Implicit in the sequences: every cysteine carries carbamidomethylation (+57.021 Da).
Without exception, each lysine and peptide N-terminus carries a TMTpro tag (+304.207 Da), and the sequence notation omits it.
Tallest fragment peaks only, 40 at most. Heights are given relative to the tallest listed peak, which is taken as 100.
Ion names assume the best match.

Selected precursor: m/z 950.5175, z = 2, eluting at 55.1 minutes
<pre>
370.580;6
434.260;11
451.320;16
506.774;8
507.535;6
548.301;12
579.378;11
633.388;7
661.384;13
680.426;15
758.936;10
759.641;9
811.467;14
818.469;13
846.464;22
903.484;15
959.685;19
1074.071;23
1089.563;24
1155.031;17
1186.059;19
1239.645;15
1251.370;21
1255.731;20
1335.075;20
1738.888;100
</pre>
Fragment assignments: 434.26 = b1+ | 451.32 = y1+ | 548.30 = b2+ | 579.38 = y2+ | 633.39 = a3+ | 661.38 = b3+ | 680.43 = y3+ | 811.47 = y4+ | 818.47 = a5+ | 846.46 = b5+ | 903.48 = b6+ | 1089.56 = b7+ | 1239.65 = y8+
Matches:
#1 ENLGQGWMTQK, 99%
Mods: only the fixed ones
Elemental formula: C71[13C]14H136N18[15N]4O24S
Explained intensity: 41%
Source protein: Epoxide hydrolase 1 (EPHX1, P07099)
Organism: Homo sapiens
Neutral mass: 1899.020 Da
Order not fixed by the main ion series: G4-Q5

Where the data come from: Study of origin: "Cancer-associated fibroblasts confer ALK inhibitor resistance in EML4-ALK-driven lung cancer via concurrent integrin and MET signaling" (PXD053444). The material is from Homo sapiens. Recorded for this sample: run type: fraction series; extract: whole proteome (no phospho-enrichment); tmt channels: vehicle (DMSO) or ALK inhibitor (AL1), monoculture or coculture with fibroblasts, 4 replicates each; fraction: 18. The proteins had been digested by trypsin. Spectra from Q Exactive.